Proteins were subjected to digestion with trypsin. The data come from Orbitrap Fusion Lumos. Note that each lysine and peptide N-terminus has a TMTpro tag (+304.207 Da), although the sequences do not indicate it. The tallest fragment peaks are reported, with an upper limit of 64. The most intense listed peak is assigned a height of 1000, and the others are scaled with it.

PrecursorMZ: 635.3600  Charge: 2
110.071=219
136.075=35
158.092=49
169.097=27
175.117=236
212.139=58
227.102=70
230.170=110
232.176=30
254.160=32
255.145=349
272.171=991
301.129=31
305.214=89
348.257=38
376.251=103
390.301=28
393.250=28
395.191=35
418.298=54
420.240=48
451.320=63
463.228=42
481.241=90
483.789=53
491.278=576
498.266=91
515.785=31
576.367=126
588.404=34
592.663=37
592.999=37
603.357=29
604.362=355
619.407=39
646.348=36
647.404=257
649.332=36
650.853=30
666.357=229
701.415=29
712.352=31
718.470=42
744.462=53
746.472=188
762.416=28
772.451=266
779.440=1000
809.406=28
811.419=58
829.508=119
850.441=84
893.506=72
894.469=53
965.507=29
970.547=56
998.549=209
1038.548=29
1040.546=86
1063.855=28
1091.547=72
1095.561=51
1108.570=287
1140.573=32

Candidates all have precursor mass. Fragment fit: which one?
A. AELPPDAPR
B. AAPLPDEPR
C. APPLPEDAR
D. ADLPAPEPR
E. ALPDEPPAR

Answer: D

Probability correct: 99%
Peak annotations: 158.092 = y1-NH3; 169.097 = internal PA; 175.117 = y1; 227.102 = internal PE; 254.160 = y2-H2O; 255.145 = y2-NH3; 272.171 = y2; 305.214 = cleaved tag; 348.257 = a1; 376.251 = b1; 395.191 = internal PAPE; 481.241 = y4-NH3; 491.278 = b2; 498.266 = y4; 576.367 = a3; 604.362 = b3; 649.332 = y6-NH3; 666.357 = y6; 701.415 = b4; 744.462 = a5; 762.416 = y7-NH3; 772.451 = b5; 779.440 = y7; 894.469 = y8; 970.547 = a7; 998.549 = b7